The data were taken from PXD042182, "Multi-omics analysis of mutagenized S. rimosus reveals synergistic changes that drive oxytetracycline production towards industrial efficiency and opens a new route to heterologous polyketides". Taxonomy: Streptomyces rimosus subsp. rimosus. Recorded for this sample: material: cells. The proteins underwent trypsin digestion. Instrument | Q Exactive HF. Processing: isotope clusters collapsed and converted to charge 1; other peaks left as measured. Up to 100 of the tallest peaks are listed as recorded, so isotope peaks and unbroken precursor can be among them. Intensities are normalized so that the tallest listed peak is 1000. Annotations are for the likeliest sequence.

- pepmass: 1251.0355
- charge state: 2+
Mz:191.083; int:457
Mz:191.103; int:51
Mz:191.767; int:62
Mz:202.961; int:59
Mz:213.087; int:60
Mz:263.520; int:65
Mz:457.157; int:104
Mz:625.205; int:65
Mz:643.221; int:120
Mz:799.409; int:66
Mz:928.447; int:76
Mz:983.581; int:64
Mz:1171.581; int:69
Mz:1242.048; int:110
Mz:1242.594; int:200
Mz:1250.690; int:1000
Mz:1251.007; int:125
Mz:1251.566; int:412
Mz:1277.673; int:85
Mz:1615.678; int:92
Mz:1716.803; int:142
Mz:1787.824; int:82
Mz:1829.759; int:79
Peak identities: 799.409 = y9+, 928.447 = y10+, 1171.581 = y13+, 1242.594 = y14+, 1716.803 = y18+, 1787.824 = y19+, 643.221 = b6+, 625.205 = b6-H2O+, 1242.048 = precursor-H2O++, 457.157 = int(PDED)
First choice: APDEDDAATEEDAGSVEGAGATSHAK (possible, 60%)
Precursor neutral mass: 2500.056 Da